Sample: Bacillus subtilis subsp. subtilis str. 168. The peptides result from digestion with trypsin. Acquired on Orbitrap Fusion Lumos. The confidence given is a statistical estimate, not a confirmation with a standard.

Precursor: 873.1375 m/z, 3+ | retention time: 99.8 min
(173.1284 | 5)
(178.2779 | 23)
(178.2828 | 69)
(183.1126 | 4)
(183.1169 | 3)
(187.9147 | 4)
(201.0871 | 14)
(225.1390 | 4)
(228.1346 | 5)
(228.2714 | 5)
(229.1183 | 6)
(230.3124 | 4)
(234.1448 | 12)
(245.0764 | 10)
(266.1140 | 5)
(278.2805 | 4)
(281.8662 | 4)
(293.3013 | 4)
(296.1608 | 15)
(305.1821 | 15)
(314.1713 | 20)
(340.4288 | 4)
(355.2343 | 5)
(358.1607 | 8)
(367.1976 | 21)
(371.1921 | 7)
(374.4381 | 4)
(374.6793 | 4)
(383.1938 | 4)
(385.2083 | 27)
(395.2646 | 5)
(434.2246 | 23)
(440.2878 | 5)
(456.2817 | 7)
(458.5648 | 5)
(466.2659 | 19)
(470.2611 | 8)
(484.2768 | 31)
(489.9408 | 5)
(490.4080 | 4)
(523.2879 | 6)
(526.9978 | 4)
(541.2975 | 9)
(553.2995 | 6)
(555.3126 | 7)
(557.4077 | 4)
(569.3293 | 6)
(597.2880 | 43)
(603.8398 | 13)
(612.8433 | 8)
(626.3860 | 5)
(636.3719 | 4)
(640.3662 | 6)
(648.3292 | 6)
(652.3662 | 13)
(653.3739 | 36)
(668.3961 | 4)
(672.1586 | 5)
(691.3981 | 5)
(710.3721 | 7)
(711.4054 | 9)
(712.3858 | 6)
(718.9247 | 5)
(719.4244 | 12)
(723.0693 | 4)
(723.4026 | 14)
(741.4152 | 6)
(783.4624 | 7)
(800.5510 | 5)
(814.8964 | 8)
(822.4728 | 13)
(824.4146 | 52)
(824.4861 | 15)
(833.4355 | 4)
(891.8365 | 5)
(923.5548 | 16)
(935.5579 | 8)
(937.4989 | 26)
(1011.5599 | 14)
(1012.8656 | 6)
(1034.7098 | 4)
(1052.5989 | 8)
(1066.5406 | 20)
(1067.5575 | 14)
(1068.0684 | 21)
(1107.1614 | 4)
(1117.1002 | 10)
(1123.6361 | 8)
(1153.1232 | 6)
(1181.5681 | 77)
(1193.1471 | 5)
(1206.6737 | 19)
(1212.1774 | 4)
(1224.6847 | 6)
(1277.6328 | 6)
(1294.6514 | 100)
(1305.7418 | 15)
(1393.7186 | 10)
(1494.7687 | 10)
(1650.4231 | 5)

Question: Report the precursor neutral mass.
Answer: The neutral mass is 2616.391 Da, from (m/z − 1.00728) × 3.

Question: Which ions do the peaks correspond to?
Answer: 234.1448 [y2] | 305.1821 [y3] | 434.2246 [y4] | 597.2880 [y5] | 710.3721 [y6] | 824.4146 [y7] | 937.4989 [y8] | 1066.5406 [y9] | 1181.5681 [y10] | 1294.6514 [y11] | 1393.7186 [y12] | 1494.7687 [y13] | 1117.1002 [y21²⁺] | 201.0871 [b2] | 314.1713 [b3] | 385.2083 [b4] | 484.2768 [b5] | 541.2975 [b6] | 711.4054 [b8] | 824.4861 [b9] | 923.5548 [b10] | 1052.5989 [b11] | 1123.6361 [b12] | 1224.6847 [b13] | 1277.6328 [y11-NH3] | 296.1608 [b3-H2O] | 367.1976 [b4-H2O] | 466.2659 [b5-H2O] | 523.2879 [b6-H2O] | 636.3719 [b7-H2O] | 1206.6737 [b13-H2O] | 1305.7418 [b14-H2O] | 456.2817 [a5] | 228.1346 [internal IN] | 229.1183 [internal VE] | 245.0764 [internal DE] | 355.2343 [internal ALAV] | 358.1607 [internal IDE] | 470.2611 [internal EINI]

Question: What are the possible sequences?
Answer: EALAVGIGIVEATVIDEINIYEASK - 0.99

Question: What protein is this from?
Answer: Ribonuclease HII (rnhB, O31744), residues 126 to 150.

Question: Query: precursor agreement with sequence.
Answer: +0.3 ppm, based on a calculated m/z of 873.1372.

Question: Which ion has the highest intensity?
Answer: What appears at m/z 1294.6514 is y11, namely the last 11 residues (IDEINIYEASK), charge 1+.